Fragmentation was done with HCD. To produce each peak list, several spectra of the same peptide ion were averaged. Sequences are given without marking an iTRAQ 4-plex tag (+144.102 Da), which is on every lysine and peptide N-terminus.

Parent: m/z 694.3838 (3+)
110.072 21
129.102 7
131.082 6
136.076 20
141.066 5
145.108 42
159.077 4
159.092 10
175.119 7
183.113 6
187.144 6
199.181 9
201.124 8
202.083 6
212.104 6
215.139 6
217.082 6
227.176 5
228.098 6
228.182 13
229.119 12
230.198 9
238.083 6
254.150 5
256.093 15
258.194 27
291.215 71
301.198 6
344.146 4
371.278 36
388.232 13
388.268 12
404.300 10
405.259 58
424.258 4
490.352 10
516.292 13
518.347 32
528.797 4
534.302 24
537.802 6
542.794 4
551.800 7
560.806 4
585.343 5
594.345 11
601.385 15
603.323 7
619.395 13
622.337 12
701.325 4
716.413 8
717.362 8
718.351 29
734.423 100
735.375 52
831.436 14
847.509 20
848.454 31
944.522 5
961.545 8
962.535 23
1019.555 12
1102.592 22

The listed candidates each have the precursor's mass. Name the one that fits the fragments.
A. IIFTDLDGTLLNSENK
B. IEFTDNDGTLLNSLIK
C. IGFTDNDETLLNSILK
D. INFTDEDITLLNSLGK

Selected: A, IIFTDLDGTLLNSENK.

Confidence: 0.99
What each peak is: 291.215 (y1); 405.259 (y2); 534.302 (y3); 735.375 (y5); 848.454 (y6); 961.545 (y7); 258.194 (b1); 371.278 (b2); 518.347 (b3); 619.395 (b4); 734.423 (b5); 847.509 (b6); 962.535 (b7); 1019.555 (b8); 388.232 (y2-NH3); 516.292 (y3-H2O); 603.323 (y4-H2O); 717.362 (y5-H2O); 718.351 (y5-NH3); 831.436 (y6-NH3); 551.800 (y9-NH3 2+); 601.385 (b4-H2O); 716.413 (b5-H2O); 944.522 (b7-H2O); 1102.592 (b9-H2O); 230.198 (a1); 490.352 (a3); 131.082 (int(GT-CO)); 141.066 (int(GT-H2O)); 159.077 (int(GT)); 187.144 (int(TL-CO)); 199.181 (int(LL-CO)); 201.124 (int(DL-CO)); 202.083 (int(NS)); 215.139 (int(TL)); 217.082 (int(TD)); 227.176 (int(LL)); 229.119 (int(DL)); 344.146 (int(DLD)); 145.108 (tag ion)